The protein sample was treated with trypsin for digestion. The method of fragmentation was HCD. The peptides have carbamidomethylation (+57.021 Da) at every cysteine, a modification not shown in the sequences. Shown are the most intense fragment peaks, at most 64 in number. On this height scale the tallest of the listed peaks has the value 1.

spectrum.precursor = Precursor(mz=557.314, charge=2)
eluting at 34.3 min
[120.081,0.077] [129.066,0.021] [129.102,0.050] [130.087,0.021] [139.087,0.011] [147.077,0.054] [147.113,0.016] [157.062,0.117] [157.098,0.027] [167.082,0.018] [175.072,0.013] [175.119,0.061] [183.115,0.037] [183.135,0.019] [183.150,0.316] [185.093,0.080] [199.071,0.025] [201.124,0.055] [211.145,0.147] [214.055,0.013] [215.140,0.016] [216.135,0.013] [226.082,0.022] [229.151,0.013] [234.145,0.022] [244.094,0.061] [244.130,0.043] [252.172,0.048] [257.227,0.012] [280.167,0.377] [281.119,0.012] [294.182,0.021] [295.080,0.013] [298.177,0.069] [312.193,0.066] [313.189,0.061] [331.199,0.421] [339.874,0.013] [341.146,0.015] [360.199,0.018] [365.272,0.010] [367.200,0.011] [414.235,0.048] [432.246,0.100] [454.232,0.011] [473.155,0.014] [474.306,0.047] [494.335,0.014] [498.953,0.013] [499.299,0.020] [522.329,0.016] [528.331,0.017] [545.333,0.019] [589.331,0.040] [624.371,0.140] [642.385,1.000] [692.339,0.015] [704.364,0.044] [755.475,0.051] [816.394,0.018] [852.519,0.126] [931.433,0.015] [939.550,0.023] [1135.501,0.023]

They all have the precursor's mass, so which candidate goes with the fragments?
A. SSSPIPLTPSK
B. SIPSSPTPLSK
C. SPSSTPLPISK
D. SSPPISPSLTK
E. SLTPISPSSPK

Best fit: A

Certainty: 0.99
Annotated peaks: 129.102 is y_1-H2O, 130.087 is y_1-NH3, 147.077 is a_2, 147.113 is y_1, 157.062 is b_2-H2O, 157.098 is internal SP-CO, 167.082 is internal SP-H2O, 175.072 is b_2, 183.150 is internal PI-CO, 185.093 is internal SP, 211.145 is internal PI, 215.140 is internal LT, 216.135 is y_2-H2O, 234.145 is y_2, 244.094 is b_3-H2O, 280.167 is internal SPI-H2O, 294.182 is internal PLT-H2O, 298.177 is internal SPI, 312.193 is internal PLT, 313.189 is y_3-H2O, 331.199 is y_3, 341.146 is b_4-H2O, 414.235 is y_4-H2O, 432.246 is y_4, 454.232 is b_5-H2O, 522.329 is internal PIPLT, 545.333 is y_5, 624.371 is y_6-H2O, 642.385 is y_6, 755.475 is y_7, 852.519 is y_8, 939.550 is y_9